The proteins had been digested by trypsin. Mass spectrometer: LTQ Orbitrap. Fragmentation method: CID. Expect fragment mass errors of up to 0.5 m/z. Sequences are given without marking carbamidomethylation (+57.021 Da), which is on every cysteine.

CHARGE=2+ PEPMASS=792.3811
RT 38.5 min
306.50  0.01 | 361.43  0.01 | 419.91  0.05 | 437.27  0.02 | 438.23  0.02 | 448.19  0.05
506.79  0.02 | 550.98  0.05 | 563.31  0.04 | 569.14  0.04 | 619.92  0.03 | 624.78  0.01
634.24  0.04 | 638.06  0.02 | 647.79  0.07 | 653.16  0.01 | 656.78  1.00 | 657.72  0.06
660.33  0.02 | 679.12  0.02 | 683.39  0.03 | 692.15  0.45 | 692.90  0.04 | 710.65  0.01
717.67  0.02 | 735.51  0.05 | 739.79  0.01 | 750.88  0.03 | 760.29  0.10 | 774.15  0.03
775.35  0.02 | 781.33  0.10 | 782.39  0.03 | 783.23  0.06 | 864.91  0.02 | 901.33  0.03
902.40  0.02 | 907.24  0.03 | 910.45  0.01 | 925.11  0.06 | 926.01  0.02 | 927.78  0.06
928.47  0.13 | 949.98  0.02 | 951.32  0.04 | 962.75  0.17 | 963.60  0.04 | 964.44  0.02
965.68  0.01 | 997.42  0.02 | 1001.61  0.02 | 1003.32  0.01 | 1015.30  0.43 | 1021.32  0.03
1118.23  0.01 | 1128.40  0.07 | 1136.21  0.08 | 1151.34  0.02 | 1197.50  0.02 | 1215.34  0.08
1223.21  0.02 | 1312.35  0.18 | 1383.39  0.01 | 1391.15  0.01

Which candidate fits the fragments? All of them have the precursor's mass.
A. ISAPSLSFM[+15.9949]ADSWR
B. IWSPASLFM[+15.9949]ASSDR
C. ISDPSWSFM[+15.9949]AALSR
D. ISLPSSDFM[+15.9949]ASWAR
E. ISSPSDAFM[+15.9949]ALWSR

A, namely ISAPSLSFM[+15.9949]ADSWR. b and y ion matches: 19 for A, 4 for B, 3 for C, 3 for D and 7 for E.

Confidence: confident, 99%
Peak assignments: 448.19 [y3]; 563.31 [y4]; 634.24 [y5]; 781.33 [y6]; 928.47 [y7]; 1015.30 [y8]; 1128.40 [y9]; 1215.34 [y10]; 1312.35 [y11]; 656.78 [y11^2]; 692.15 [y12^2]; 569.14 [b6]; 1021.32 [b10]; 1136.21 [b11]; 997.42 [y8-H2O]; 438.23 [b5-H2O]; 783.23 [precursor-H2O^2]; 782.39 [y6 M+1]